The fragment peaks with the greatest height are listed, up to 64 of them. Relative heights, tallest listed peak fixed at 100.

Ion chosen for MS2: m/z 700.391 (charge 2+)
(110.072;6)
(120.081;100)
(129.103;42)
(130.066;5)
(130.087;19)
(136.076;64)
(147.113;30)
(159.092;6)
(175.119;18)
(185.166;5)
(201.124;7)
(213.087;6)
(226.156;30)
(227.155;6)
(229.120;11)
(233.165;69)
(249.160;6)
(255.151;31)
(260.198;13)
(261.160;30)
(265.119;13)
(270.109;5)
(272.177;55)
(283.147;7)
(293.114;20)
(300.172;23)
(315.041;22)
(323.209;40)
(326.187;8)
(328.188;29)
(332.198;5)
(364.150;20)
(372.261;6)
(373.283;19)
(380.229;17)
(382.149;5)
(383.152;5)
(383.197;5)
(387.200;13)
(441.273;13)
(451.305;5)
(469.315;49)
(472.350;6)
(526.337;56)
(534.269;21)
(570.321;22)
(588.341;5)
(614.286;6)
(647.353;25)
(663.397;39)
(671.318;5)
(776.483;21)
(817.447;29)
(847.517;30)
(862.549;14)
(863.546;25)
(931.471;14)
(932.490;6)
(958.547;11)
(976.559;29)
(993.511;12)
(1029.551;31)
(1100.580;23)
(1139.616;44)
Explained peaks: immonium H at 110.072, immonium F at 120.081, y1-18 at 129.103, y1-17 at 130.087, immonium Y at 136.076, y1 at 147.113, PK internal at 226.156, a2 at 233.165, b2 at 261.160, YE-28 internal at 265.119, YE internal at 293.114, PPK internal at 323.209, y6^2 at 332.198, YEA internal at 364.150, y3 at 372.261, y7-17^2 at 380.229, y4-18 at 451.305, y4 at 469.315, y5 at 526.337, y10^2 at 570.321, y6 at 663.397, y7 at 776.483, y8 at 847.517, b8 at 931.471, y9-18 at 958.547, y9 at 976.559, y10 at 1139.616
Sequences that fit:
1) FLYEALHGPPKK - confident
Modifications: none | Bonds covered: 9 of 11 | Protein's organism: Homo sapiens | Residues the ladder does not order: F1-L2, P10-K11

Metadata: The material is from Homo sapiens. Fragmentation type: HCD.